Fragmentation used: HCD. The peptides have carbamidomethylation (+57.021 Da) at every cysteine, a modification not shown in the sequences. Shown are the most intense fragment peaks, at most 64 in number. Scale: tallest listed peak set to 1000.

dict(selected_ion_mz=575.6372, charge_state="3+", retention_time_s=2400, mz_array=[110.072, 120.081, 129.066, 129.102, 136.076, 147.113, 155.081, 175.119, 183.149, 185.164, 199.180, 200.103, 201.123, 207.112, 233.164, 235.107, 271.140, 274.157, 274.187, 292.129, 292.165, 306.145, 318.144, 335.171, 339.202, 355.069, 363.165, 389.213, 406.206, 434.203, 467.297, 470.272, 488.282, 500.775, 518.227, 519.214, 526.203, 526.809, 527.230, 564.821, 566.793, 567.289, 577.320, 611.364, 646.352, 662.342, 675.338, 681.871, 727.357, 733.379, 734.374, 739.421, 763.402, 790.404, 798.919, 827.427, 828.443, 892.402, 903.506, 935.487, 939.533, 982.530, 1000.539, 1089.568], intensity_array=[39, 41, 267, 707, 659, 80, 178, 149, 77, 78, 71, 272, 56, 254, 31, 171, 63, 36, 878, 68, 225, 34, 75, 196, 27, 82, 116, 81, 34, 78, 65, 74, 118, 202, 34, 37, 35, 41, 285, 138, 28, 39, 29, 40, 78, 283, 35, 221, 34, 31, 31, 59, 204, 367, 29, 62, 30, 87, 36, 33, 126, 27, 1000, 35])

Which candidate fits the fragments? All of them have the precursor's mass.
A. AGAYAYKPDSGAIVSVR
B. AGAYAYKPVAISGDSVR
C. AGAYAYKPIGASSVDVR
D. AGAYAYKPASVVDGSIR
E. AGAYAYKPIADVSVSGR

The answer is C. Count of matched b and y ions: 15 for A, 16 for B, 19 for C, 14 for D and 16 for E.

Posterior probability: 99%
Matched peaks: 1000.539 = y10, 274.187 = y2, 136.076 = immonium Y, 790.404 = y8, 662.342 = y6, 200.103 = b3, 129.066 = b2, 207.112 = AY-CO internal, 292.165 = YK internal, 681.871 = y13++, 763.402 = y14++, 500.775 = y10++, 335.171 = a4, 235.107 = AY internal, 175.119 = y1, 564.821 = y11++, 488.282 = y4, 363.165 = b4, 389.213 = y3, 646.352 = y12++, 434.203 = b5, 470.272 = y4-H2O, 292.129 = GAY internal, 827.427 = y16++, 567.289 = b12-NH3++, 406.206 = a5, 306.145 = AYA internal, 733.379 = y7, 798.919 = y15++, 566.793 = b12-H2O++, 982.530 = y10-H2O, 339.202 = PIGA internal